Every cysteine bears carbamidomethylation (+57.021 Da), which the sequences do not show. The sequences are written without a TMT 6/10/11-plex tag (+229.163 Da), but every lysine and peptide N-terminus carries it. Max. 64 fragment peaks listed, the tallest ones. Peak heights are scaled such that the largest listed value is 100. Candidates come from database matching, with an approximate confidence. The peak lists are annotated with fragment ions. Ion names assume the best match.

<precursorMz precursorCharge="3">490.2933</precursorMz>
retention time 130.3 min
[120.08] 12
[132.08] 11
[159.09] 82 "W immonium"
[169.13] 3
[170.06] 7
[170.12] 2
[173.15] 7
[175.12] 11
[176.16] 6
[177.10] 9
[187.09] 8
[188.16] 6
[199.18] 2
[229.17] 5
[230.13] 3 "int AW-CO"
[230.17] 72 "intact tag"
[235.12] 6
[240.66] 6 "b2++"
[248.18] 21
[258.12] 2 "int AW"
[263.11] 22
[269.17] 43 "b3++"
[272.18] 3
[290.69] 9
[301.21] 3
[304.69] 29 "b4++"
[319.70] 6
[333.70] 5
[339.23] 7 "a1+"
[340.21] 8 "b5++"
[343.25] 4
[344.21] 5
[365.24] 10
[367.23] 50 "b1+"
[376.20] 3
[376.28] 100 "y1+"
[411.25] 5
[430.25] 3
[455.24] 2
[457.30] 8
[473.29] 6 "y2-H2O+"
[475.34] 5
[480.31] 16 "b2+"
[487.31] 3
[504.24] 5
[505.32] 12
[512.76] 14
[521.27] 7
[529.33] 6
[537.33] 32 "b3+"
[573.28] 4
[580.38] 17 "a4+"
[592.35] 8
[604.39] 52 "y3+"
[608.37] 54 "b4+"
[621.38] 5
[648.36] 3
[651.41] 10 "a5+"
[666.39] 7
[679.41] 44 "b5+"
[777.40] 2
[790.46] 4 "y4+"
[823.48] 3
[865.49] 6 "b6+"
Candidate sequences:
  HLGAAWIDK (prob. 0.99)
Modified residues: only the fixed ones
Formula: C63[13C]8H111N15[15N]2O16
Precursor mass error: -1.6 ppm
Explained intensity: 69%
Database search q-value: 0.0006
From protein: Integrator complex subunit 11 (INTS11, Q5TA45)
Location: 186-194
Precursor neutral mass: 1467.858 Da
Order taken from the database: I7-D8

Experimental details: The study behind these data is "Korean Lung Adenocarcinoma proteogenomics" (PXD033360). Organism of origin: Homo sapiens. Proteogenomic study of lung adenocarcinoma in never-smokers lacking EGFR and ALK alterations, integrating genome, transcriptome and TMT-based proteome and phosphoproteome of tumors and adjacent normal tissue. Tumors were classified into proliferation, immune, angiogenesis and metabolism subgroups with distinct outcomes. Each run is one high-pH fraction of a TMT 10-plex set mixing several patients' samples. Sample conditions: material: lung tissue; clinical group: never-smoker lung adenocarcinoma without EGFR or ALK alteration; extract: tryptic peptides, high-pH reversed-phase fraction, global proteome; fraction: 15. The enzyme used for digestion was trypsin. The instrument in this experiment was Q Exactive; ions were fragmented by HCD.